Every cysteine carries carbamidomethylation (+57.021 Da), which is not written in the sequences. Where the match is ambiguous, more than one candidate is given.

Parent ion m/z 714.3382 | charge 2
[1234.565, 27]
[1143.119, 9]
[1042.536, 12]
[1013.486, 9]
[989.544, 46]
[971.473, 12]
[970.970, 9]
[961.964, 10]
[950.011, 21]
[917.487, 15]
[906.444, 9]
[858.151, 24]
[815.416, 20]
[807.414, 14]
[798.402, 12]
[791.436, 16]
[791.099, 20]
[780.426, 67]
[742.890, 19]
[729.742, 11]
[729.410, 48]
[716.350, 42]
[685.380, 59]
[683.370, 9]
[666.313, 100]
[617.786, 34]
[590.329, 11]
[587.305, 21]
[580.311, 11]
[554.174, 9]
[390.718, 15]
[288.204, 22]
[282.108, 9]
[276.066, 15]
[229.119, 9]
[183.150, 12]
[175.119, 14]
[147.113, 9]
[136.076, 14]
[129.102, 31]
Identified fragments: 175.119 is y1 | 288.204 is y2 | 989.544 is y8 | 276.066 is b2 | 136.076 is imm. Y
Hits:
#1 DCYPVQETFIR - high, 90%
Bonds covered: 4 of 10; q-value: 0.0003; Protein: Mammalian ependymin-related protein 1 (Epdr1, Q99M71); Location: 171-181; Protein's organism: Mus musculus; Neutral mass: 1426.662 Da

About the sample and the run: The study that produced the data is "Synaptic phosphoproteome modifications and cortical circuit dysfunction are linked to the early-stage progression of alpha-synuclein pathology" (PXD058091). The origin of the sample is Mus musculus. Conditions of this sample: strain: C57; material: sensorimotor cortex homogenate; treatment: alpha-synuclein preformed fibrils; time: 3 months post-injection; extract: phosphopeptide enrichment (PolyMAC). Protein cleavage by trypsin. MS2 spectra: HCD, acquired on Orbitrap Fusion Lumos.